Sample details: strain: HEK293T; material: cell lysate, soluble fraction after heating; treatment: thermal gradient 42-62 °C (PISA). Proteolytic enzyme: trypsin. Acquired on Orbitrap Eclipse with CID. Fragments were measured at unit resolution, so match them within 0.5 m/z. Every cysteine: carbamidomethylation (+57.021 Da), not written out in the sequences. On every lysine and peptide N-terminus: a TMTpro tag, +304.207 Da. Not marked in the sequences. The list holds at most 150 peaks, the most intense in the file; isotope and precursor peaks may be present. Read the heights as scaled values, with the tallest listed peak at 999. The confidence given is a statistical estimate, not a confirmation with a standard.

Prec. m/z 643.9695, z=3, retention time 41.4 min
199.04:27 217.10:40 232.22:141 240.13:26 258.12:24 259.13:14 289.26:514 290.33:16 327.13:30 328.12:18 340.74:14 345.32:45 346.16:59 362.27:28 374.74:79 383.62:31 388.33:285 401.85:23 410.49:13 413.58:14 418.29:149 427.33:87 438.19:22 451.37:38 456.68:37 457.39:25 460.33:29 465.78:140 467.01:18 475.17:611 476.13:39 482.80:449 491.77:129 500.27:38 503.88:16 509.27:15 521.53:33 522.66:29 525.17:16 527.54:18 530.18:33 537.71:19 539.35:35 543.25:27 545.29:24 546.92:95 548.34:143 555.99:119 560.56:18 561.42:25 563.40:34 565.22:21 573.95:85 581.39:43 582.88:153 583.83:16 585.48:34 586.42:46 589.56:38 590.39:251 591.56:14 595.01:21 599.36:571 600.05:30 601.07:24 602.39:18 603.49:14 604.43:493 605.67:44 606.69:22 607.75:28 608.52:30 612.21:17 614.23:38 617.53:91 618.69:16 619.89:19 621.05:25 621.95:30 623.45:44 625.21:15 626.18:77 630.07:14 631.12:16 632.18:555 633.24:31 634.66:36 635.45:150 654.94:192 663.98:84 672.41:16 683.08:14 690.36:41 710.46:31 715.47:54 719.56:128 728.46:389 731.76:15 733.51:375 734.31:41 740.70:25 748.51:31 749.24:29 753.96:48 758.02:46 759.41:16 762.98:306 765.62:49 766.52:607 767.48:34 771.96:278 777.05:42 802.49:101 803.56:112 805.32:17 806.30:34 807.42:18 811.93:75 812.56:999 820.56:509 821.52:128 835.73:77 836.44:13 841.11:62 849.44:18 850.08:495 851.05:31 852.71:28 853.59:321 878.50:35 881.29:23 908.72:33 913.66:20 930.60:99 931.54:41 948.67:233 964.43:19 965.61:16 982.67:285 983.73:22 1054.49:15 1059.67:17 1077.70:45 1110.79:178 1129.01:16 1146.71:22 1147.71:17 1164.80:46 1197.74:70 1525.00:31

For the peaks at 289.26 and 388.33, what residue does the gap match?
gap=99.07; residue=valine (V); residue mass=99.07

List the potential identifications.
{"GWSMSEQSEESVGGR": "firm"}

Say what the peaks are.
y2 at 232.22, y3 at 289.26, y4 at 388.33, y6 at 604.43, y7 at 733.51, y8 at 820.56, y9 at 948.67, y9++ at 475.17, y10 at 1077.70, y10++ at 539.35, y11++ at 582.88, b1 at 362.27, b2 at 548.34, b3 at 635.45, b4 at 766.52, b5 at 853.59, b5++ at 427.33, b6 at 982.67, b7 at 1110.79, b7++ at 555.99, b8 at 1197.74, b8++ at 599.36, b9++ at 663.98, b10++ at 728.46, b11++ at 771.96, b13++ at 850.08, b14++ at 878.50, y5-H2O at 457.39, y6-H2O at 586.42, y7-H2O at 715.47, y8-H2O at 802.49, y8-NH3 at 803.56, y9-H2O at 930.60, y9-H2O++ at 465.78, y11-H2O++ at 573.95, b3-H2O at 617.53, b4-H2O at 748.51, b7-H2O++ at 546.92, b8-H2O++ at 590.39, b9-H2O++ at 654.94, b10-H2O++ at 719.56, b11-H2O++ at 762.98, b12-H2O++ at 812.56, b3-H2O iso1 at 618.69, b4 iso1 at 767.48, b6 iso1 at 983.73

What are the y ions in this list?
y2, y3, y4, y6, y7, y8, y9, y10 and y11.

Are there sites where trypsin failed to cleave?
Missed sites: 0.

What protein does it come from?
LIM domain and actin-binding protein 1 (LIMA1, Q9UHB6), residues 615 to 629.